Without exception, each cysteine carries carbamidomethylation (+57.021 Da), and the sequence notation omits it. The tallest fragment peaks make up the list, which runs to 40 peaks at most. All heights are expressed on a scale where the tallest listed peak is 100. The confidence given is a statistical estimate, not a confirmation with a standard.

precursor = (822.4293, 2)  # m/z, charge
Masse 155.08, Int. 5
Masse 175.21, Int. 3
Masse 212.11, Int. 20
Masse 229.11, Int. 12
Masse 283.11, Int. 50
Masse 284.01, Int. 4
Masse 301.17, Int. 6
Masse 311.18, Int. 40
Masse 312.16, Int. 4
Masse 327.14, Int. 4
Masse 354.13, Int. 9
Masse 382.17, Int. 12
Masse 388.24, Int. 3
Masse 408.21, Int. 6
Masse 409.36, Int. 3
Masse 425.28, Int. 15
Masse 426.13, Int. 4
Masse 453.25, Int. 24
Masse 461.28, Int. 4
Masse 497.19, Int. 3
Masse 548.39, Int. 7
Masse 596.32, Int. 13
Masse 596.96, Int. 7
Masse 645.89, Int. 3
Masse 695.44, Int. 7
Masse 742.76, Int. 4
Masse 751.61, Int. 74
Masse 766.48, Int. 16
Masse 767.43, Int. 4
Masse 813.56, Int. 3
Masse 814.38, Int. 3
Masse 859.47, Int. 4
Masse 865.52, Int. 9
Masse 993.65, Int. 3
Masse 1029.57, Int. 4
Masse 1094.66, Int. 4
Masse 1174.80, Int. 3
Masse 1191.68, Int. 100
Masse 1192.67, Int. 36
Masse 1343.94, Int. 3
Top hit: AAPGGVPTQVAFSQASR, almost certain
Mods: none
Error: +0.8 ppm
Share of listed intensity explained: 66%
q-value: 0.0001
Observed mass: 1642.844 Da
Fragment ions: y1 +R (175.21) | y4 +QAS (461.28) | y5 +S (548.39) | y6 +F (695.44) | y7 +A (766.48) | y8 +V (865.52) | y9 +Q (993.65) | y10 +T (1094.66) | y11 +P (1191.68) | y11^2+ (596.32) | y12^2+ +V (645.89) | y15^2+ +PGG (751.61) | b5 (354.13) | b6 +V (453.25) | a3 (212.11) | a6 (425.28) | precursor-H2O^2+ (813.56) | y7 M+1 (767.43) | y11 M+1 (1192.67)

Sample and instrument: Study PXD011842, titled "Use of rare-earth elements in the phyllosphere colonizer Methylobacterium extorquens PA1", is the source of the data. Sample from Methylorubrum extorquens PA1. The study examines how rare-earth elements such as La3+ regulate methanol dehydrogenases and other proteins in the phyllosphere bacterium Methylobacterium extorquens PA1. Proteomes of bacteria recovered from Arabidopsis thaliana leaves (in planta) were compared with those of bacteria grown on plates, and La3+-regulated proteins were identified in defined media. Proteins were subjected to digestion with trypsin. Recorded with HCD fragmentation (instrument: Orbitrap Fusion). Fragment masses are of low resolution, good to about 0.5 m/z.